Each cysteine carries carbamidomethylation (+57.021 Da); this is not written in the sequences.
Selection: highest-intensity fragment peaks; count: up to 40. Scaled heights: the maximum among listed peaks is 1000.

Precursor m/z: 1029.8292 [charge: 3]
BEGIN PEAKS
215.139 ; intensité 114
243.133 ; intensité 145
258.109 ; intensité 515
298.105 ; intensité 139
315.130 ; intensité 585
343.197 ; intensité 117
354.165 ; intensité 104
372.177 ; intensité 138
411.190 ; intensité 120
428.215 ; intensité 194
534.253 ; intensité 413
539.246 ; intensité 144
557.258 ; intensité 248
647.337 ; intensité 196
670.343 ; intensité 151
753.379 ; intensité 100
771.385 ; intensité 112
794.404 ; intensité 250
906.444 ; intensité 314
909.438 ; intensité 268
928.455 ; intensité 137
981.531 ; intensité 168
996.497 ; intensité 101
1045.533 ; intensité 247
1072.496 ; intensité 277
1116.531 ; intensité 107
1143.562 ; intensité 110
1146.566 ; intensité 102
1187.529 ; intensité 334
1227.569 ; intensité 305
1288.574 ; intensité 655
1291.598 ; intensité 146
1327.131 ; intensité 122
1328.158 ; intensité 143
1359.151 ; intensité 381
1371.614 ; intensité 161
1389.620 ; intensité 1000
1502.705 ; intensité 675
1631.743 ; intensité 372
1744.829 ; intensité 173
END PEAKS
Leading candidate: EINEAFKFFDKDGDGEVTPAELAEIM[Oxidation]R - about even, 55%; else EIENAFKFFDKDGDGEVTPAELAEIM[Oxidation]R - less likely, 5%; else something unlisted - about even, 40%
Neutral mass: 3086.466 Da
Peak labels (top candidate): 215.139 is a2, 243.133 is b2, 539.246 is b5-H2O, 557.258 is b5, 981.531 is y9-CH4SO, 1045.533 is y9, 1146.566 is y10, 1327.131 is b24++
Probably mixed in: GQELELTTDYDFLGDNTK (2+), giving 315.130 is b3, 428.215 is b4, 534.253 is y5, 647.337 is y6, 670.343 is b6, 771.385 is b7, 794.404 is y7, 1072.496 is y9, 1288.574 is y11, 1389.620 is y12, 1502.705 is y13, 1631.743 is y14, 1744.829 is y15

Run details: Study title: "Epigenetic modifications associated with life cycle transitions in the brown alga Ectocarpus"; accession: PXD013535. Origin (species): Ectocarpus siliculosus. Recorded for this sample: strain: Ec32; material: histones from isolated nuclei; extract: acid-extracted histones, SDS-PAGE gel band, protease digest. Peptides were produced with trypsin as the protease. Instrument: Q Exactive HF-X (fragmentation by HCD).